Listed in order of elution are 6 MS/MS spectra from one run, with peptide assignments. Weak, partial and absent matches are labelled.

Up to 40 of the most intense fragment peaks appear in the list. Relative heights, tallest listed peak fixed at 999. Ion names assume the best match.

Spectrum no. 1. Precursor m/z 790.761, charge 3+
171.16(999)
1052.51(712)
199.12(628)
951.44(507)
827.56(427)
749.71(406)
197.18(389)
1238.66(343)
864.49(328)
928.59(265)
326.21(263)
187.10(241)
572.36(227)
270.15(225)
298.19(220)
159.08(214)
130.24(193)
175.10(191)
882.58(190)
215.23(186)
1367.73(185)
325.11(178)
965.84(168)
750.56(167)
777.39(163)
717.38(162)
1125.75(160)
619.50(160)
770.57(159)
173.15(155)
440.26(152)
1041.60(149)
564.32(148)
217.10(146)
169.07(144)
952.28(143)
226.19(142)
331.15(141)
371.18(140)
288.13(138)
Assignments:
572.36	y5
770.57	y7 +PT
827.56	y8 +G
928.59	y9 +T
1041.60	y10 +L
749.71	y14(2+)
199.12	b2 +VV
270.15	b3 +A
371.18	b4 +T
171.16	a2
Possible identities:
#1 VVATATSGADPVIM[Oxidation]LTGPTPATRK (confidence 0.90)
Cleavages seen: 9 of 23
Protein's organism: Mycolicibacterium smegmatis

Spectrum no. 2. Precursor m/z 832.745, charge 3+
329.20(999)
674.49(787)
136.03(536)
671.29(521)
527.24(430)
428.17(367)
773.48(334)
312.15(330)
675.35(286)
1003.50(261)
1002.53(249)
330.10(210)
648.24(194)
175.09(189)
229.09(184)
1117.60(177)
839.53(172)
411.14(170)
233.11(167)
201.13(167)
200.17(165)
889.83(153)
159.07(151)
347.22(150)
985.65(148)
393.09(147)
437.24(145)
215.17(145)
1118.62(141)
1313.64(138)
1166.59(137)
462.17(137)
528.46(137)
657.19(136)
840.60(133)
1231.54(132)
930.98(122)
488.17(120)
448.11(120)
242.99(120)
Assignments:
175.09	y1 +R
329.20	y3 +PG
428.17	y4 +V
527.24	y5 +V
674.49	y6 +F
773.48	y7 +V
671.29	b6
839.53	b8 +PA
1117.60	b10 +YD
985.65	b17(2+)
312.15	y3-NH3
1313.64	b12-H2O
233.11	a2
1002.53	y9 or b9
136.03	imm. Y
675.35	y6 iso1
Possible identities:
#1 FLDGHTPAYDLTYNDVFVVPGR (confidence 0.99)
Cleavages seen: 9 of 21
Protein's organism: Mycolicibacterium smegmatis

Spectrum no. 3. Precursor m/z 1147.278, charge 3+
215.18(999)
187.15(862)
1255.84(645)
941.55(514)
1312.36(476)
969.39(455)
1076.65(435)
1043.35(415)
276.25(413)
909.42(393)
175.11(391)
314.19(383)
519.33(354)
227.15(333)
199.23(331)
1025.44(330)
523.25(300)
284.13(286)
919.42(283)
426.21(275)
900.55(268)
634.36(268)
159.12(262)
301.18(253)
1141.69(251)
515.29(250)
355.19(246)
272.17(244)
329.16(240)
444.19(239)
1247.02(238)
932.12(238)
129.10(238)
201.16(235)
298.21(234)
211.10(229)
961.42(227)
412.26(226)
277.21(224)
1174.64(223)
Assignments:
175.11	y1 +R
519.33	y5
634.36	y6 +D
919.42	y9 +GLD
1174.64	y12 +GVV
969.39	y19(2+)
215.18	b2 +TL
314.19	b3 +V
272.17	b6(2+) +TGA
301.18	y3-H2O
187.15	a2
515.29	a6
Possible identities:
#1 TLVTGAAGFIGSTLVDRLLADGHGVVGLDDLSSGR (confidence 0.60)

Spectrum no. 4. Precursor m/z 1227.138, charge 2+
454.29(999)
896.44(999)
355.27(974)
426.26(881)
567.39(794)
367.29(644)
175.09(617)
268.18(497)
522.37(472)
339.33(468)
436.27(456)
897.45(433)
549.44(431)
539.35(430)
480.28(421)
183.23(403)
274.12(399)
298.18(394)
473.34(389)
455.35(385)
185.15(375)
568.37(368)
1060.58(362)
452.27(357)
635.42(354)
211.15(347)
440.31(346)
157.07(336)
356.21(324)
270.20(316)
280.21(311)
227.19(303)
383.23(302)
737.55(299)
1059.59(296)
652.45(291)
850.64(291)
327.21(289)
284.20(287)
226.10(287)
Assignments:
175.09	y1 +R
473.34	y4 +QVA
896.44	y7 +PYY
1059.59	y8 +Y
185.15	b2 +SP
298.18	b3 +I
355.27	b4 +G
454.29	b5 +V
567.39	b6 +L
737.55	b8 +LG
850.64	b9 +I
280.21	b3-H2O
436.27	b5-H2O
549.44	b6-H2O
270.20	a3
426.26	a5
539.35	a6
652.45	a7
157.07	a2 or y1-H2O
327.21	a4 or y3-H2O
356.21	b4 iso1
455.35	b5 iso1
568.37	b6 iso1
897.45	y7 iso1
Possible identities:
#1 SPIGVLLGIM[Oxidation]PWNYPYYQVAR (confidence 0.99)
Cleavages seen: 11 of 20

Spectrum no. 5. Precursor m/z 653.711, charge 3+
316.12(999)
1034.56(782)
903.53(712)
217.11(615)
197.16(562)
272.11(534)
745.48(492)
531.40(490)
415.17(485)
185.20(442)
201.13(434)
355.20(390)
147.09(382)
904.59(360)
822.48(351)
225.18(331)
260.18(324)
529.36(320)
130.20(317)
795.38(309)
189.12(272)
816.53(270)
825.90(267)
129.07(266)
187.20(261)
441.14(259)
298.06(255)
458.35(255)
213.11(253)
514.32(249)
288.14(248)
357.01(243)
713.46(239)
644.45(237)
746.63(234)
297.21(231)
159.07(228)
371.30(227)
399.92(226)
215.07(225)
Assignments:
147.09	y1 +K
260.18	y2 +I
187.20	y3(2+) +L
531.40	y5 +GT
644.45	y6 +L
745.48	y7 +T
816.53	y8 +A
903.53	y9 +S
1034.56	y10 +M
822.48	y17(2+)
217.11	b2 +TD
316.12	b3 +V
415.17	b4 +V
129.07	y1-H2O
355.20	y3-H2O
514.32	y5-NH3
298.06	b3-H2O
189.12	a2
288.14	a3
746.63	y7 iso1
904.59	y9 iso1
Possible identities:
#1 TDVVLVGAGIMSATLGTLIK (confidence 0.99)
Cleavages seen: 12 of 19
Protein's organism: Mycolicibacterium smegmatis

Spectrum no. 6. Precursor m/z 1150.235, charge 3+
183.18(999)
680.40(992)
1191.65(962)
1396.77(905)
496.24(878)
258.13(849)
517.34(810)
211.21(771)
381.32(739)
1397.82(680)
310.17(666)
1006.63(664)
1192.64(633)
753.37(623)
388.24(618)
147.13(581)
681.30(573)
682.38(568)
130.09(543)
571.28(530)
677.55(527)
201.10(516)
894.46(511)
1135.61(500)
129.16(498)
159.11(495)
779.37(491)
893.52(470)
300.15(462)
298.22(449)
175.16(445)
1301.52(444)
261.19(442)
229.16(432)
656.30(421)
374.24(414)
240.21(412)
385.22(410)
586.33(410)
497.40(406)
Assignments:
147.13	y1 +K
388.24	y3 +LQ
517.34	y4 +E
680.40	y5 +Y
779.37	y6 +V
893.52	y7 +N
1006.63	y8 +L
1191.65	y11 +GGA
229.16	b2 +VE
1301.52	b12
129.16	y1-H2O
571.28	b6-H2O
201.10	a2
258.13	a3
159.11	imm. W
681.30	y5 iso1
1192.64	y11 iso1
Possible identities:
#1 VEGDTSVENWLAPIVADGEAGFGGALNVYELQK (confidence 0.90)
Cleavages seen: 10 of 32
Protein's organism: Mycolicibacterium smegmatis

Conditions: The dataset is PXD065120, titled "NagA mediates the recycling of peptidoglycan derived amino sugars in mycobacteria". Species of origin: Mycolicibacterium smegmatis. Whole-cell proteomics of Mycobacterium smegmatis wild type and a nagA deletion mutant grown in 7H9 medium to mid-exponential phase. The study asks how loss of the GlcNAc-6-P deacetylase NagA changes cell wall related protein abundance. The digest was prepared with trypsin. The spectra were recorded on Orbitrap Fusion. The fragment scans are low resolution (about ±0.5 m/z).